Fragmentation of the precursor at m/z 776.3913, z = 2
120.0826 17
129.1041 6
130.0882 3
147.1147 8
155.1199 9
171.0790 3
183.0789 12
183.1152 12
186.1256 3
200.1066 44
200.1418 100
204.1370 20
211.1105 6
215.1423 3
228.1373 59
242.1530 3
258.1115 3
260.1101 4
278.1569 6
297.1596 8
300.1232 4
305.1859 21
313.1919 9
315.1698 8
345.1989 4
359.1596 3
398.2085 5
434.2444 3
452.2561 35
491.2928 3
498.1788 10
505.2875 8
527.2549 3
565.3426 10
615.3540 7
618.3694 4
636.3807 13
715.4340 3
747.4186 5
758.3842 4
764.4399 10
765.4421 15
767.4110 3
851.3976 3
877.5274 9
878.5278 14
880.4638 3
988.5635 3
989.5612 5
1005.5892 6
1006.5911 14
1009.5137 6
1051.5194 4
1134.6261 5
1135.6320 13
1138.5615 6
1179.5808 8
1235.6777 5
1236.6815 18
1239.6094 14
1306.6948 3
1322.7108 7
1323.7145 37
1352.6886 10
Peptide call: AQLTEEDFINIMK - 0.90
PTMs: none
Chemical formula: C68H110N16O23S
Precursor mass error: +1.9 ppm
Explained intensity: 24%
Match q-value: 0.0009
Neutral mass: 1550.768 Da
Order not fixed by the main ion series: A1-Q2, N10-I11
Annotation:
mz,ion
120.0826,immonium F
129.1041,y1-H2O+
130.0882,y1-NH3+
147.1147,y1+
183.0789,b2-NH3+
200.1066,b2+
278.1569,y2+
313.1919,b3+
505.2875,y4+
618.3694,y5+
765.4421,y6+
880.4638,y7+
1009.5137,y8+
1138.5615,y9+
1239.6094,y10+
1352.6886,y11+

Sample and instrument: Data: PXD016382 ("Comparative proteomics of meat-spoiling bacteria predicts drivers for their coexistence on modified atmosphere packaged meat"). Experimental condition: material: bacterial cells; medium: meat simulation medium; time: exponential growth phase. Protease for the digest: trypsin. Acquisition details: instrument Q Exactive HF-X, fragmentation HCD.